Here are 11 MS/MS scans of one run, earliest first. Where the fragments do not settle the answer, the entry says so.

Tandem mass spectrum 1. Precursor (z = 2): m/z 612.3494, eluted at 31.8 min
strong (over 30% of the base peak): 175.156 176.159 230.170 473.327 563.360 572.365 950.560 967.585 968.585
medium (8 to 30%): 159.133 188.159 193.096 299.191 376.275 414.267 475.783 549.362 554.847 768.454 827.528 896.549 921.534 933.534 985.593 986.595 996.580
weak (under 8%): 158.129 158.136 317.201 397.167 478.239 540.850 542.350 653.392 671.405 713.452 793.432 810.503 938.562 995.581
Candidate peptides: not identified

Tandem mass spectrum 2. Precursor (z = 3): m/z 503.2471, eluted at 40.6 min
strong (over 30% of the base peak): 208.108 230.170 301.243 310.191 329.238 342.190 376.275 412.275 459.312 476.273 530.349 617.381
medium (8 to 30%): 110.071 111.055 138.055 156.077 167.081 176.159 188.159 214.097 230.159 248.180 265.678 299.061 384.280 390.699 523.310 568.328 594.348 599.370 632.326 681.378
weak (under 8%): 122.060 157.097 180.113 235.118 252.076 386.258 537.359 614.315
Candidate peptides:
- (+229.16)-VM(+15.99)SS(+79.97)PSAM(+15.99)K(+229.16)	likely, 80%
- (+229.16)-VM(+15.99)S(+79.97)SPSAM(+15.99)K(+229.16)	unlikely, 15%
The site of the modification is ambiguous.
Peaks accounted for under the best match:
| m/z | ion |
|---|---|
| 376.275 | y1 +K(+229.16) |
| 523.310 | y2 +M(+15.99) |
| 594.348 | y3 +A |
| 681.378 | y4 +S |
| 329.238 | b1 +(+229.16)-V |
| 476.273 | b2 +M(+15.99) |
| 459.312 | y2-CH4SO |
| 530.349 | y3-CH4SO |
| 617.381 | y4-CH4SO |
| 412.275 | b2-CH4SO |
| 632.326 | b4-H3PO4 |
| 301.243 | a1 |
| 230.170 | cleaved tag |

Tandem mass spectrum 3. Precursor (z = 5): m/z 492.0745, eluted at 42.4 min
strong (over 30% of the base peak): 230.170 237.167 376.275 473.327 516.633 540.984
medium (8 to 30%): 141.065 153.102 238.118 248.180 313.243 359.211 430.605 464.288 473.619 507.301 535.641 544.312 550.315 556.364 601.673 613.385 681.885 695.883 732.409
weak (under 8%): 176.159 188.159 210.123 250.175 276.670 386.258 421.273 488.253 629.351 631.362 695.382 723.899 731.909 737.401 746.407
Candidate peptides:
- (+229.16)-EESK(+229.16)K(+229.16)EETPGT(+79.97)PK(+229.16)	probable, 90%
- (+229.16)-EESK(+229.16)K(+229.16)EET(+79.97)PGTPK(+229.16)	unlikely, 5%
The site of the modification is ambiguous.
Peaks accounted for under the best match:
| m/z | ion |
|---|---|
| 376.275 | y1 +K(+229.16) |
| 473.327 | y2 +P |
| 237.167 | y2^2 |
| 359.211 | b1 +(+229.16)-E |
| 488.253 | b2 +E |
| 430.605 | b5^3 +SK(+229.16)K(+229.16) |
| 473.619 | b6^3 +E |
| 516.633 | b7^3 +E |
| 550.315 | b8^3 +T |
| 601.673 | b10^3 +PG |
| 556.364 | y3-H3PO4 |
| 613.385 | y4-H3PO4 |
| 230.170 | cleaved tag |

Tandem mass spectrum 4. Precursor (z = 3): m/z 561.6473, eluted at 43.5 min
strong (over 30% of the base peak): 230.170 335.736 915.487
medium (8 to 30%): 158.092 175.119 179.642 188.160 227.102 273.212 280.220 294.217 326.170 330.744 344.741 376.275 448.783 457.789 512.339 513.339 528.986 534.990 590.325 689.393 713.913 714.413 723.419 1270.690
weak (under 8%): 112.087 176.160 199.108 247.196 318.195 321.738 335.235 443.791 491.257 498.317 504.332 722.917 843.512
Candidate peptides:
- (+229.16)-K(+229.16)T(+79.97)PEVVQSTR	probable, 90%
Peaks accounted for:
| m/z | ion |
|---|---|
| 175.119 | y1 +R |
| 491.257 | y4 +QST |
| 590.325 | y5 +V |
| 689.393 | y6 +V |
| 915.487 | y8 +PE |
| 294.217 | b1^2 +(+229.16)-K(+229.16) |
| 158.092 | y1-NH3 |
| 335.736 | b2-H3PO4^2 |
| 448.783 | b4-H3PO4^2 |
| 498.317 | b5-H3PO4^2 |
| 528.986 | precursor-H3PO4^3 |
| 199.108 | PE-CO internal |
| 227.102 | PE internal |
| 326.170 | PEV internal |
| 112.087 | imm. R-NH3 |
| 230.170 | cleaved tag |

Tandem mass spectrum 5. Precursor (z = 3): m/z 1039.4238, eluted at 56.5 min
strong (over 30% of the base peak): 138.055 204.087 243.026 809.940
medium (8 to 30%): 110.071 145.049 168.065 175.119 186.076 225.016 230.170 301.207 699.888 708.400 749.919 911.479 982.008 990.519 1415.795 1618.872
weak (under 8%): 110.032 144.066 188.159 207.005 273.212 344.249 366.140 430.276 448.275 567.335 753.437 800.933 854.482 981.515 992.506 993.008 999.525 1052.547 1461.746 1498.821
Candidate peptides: no confident match

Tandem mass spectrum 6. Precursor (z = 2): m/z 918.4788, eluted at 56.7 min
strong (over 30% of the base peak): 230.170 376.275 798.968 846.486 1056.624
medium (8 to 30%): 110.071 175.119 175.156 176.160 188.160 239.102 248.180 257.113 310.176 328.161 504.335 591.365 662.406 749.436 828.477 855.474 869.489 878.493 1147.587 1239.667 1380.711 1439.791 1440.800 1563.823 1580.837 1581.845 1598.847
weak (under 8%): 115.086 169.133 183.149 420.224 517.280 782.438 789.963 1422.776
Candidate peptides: none found

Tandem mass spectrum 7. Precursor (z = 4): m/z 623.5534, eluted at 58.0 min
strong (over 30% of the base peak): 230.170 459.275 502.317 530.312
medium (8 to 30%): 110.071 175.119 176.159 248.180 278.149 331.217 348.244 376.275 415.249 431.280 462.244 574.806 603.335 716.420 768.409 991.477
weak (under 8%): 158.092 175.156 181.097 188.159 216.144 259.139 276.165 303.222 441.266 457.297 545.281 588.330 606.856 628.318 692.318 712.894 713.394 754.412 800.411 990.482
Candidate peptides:
- (+229.16)-TQAPPT(+79.97)PDK(+229.16)VQM(+15.99)T(+79.97)WTR	confident, 99%
Peaks accounted for:
| m/z | ion |
|---|---|
| 175.119 | y1 +R |
| 276.165 | y2 +T |
| 462.244 | y3 +W |
| 331.217 | b1 +(+229.16)-T |
| 459.275 | b2 +Q |
| 530.312 | b3 +A |
| 158.092 | y1-NH3 |
| 259.139 | y2-NH3 |
| 545.281 | y4-H3PO4 |
| 692.318 | y5-H3PO4 |
| 441.266 | b2-H2O |
| 303.222 | a1 |
| 431.280 | a2 |
| 502.317 | a3 |
| 230.170 | cleaved tag |

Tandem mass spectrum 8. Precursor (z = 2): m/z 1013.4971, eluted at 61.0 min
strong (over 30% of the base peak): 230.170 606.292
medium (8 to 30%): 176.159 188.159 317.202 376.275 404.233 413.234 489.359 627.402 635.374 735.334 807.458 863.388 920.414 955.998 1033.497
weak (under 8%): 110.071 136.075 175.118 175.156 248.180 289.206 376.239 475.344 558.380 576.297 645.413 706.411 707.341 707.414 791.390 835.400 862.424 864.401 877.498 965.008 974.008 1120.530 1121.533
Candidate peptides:
- (+229.16)-SSSDEQGLSYSS(+79.97)LK(+229.16)	likely, 80%
- (+229.16)-SSSDEQGLSYS(+79.97)SLK(+229.16)	unlikely, 15%
The site of the modification is ambiguous.
Peaks accounted for under the best match:
| m/z | ion |
|---|---|
| 376.275 | y1 +K(+229.16) |
| 489.359 | y2 +L |
| 317.202 | b1 +(+229.16)-S |
| 404.233 | b2 +S |
| 606.292 | b4 +SD |
| 735.334 | b5 +E |
| 863.388 | b6 +Q |
| 920.414 | b7 +G |
| 1033.497 | b8 +L |
| 1120.530 | b9 +S |
| 558.380 | y3-H3PO4 |
| 645.413 | y4-H3PO4 |
| 289.206 | a1 |
| 376.239 | a2 |
| 707.341 | a5 |
| 835.400 | a6 |
| 136.075 | imm. Y |
| 230.170 | cleaved tag |
| 1121.533 | b9+i |

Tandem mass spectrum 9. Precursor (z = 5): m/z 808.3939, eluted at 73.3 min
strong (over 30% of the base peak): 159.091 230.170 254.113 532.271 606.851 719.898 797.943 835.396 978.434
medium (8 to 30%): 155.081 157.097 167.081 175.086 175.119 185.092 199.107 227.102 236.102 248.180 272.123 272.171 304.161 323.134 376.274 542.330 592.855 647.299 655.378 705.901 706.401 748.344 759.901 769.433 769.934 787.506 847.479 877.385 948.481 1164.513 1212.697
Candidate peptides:
- (+229.16)-EAK(+229.16)PGAAEPEVGVPSSLS(+79.97)PSSPSSSWTETDVEER	unlikely, 25%
- (+229.16)-EAK(+229.16)PGAAEPEVGVPSSLSPSS(+79.97)PSSSWTETDVEER	unlikely, 25%
- (+229.16)-EAK(+229.16)PGAAEPEVGVPSSLSPSSPSSS(+79.97)WTETDVEER	unlikely, 5%
- (+229.16)-EAK(+229.16)PGAAEPEVGVPSSLSPS(+79.97)SPSSSWTETDVEER	unlikely, 5%
The site of the modification is ambiguous.
Peaks accounted for under the best match:
| m/z | ion |
|---|---|
| 175.119 | y1 +R |
| 304.161 | y2 +E |
| 532.271 | y4 +VE |
| 647.299 | y5 +D |
| 748.344 | y6 +T |
| 877.385 | y7 +E |
| 978.434 | y8 +T |
| 1164.513 | y9 +W |
| 787.506 | b3 +(+229.16)-EAK(+229.16) |
| 542.330 | b7^2 |
| 1212.697 | b8 +E |
| 606.851 | b8^2 |
| 655.378 | b9^2 +P |
| 719.898 | b10^2 +E |
| 769.433 | b11^2 +V |
| 797.943 | b12^2 +G |
| 847.479 | b13^2 +V |
| 155.081 | PG internal |
| 157.097 | VG internal |
| 167.081 | PS-H2O internal |
| 185.092 | PS internal |
| 199.107 | EP-CO internal |
| 227.102 | EP internal |
| 254.113 | AAE-H2O internal |
| 272.123 | AAE internal |
| 159.091 | imm. W |
| 230.170 | cleaved tag |
| 769.934 | b11^2+i |

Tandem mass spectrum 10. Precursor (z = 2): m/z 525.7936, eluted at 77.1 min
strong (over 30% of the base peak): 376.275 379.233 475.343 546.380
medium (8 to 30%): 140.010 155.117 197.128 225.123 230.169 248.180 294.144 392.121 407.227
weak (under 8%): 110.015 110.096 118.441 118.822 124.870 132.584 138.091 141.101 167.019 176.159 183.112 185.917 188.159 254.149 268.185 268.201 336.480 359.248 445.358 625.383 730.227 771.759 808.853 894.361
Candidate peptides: unassigned

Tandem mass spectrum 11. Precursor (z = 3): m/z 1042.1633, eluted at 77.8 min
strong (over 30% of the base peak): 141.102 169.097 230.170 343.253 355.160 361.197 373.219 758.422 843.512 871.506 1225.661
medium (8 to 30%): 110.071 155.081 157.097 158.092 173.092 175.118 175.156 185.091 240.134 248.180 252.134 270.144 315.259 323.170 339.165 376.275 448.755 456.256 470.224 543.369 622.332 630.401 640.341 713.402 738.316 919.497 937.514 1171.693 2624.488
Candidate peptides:
- (+229.16)-LPSSSGLPAADVS(+79.97)PATAEEPLSPST(+79.97)PTR	possible, 60%
- (+229.16)-LPSSSGLPAADVSPATAEEPLS(+79.97)PST(+79.97)PTR	unlikely, 15%
- (+229.16)-LPSSSGLPAADVSPAT(+79.97)AEEPLSPST(+79.97)PTR	unlikely, 10%
The site of the modification is ambiguous.
Peaks accounted for under the best match:
| m/z | ion |
|---|---|
| 175.118 | y1 +R |
| 373.219 | y3 +PT |
| 738.316 | y6 +PST(+79.97) |
| 343.253 | b1 +(+229.16)-L |
| 758.422 | b6 |
| 871.506 | b7 +L |
| 1225.661 | b11 |
| 158.092 | y1-NH3 |
| 456.256 | y4-H3PO4 |
| 640.341 | y6-H3PO4 |
| 937.514 | y9-H3PO4 |
| 315.259 | a1 |
| 843.512 | a7 |
| 141.102 | PA-CO internal |
| 155.081 | AT-H2O internal |
| 157.097 | PS-CO internal |
| 169.097 | PA internal |
| 173.092 | AT internal |
| 185.091 | PS internal |
| 240.134 | PAA internal |
| 252.134 | PAT-H2O internal |
| 270.144 | PAT internal |
| 355.160 | PAAD internal |
| 470.224 | PATAE internal |
| 230.170 | cleaved tag |

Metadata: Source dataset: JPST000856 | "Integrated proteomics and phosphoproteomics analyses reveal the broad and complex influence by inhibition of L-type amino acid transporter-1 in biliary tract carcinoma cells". Sample from Homo sapiens. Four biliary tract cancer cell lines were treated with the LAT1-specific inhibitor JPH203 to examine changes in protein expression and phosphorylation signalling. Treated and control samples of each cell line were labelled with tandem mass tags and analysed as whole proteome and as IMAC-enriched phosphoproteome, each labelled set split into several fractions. Recorded for this sample: strain: KKU-100; material: biliary tract cancer cells; extract: IMAC phosphopeptide enrichment. The sample was digested using trypsin. Which instrument? Q Exactive.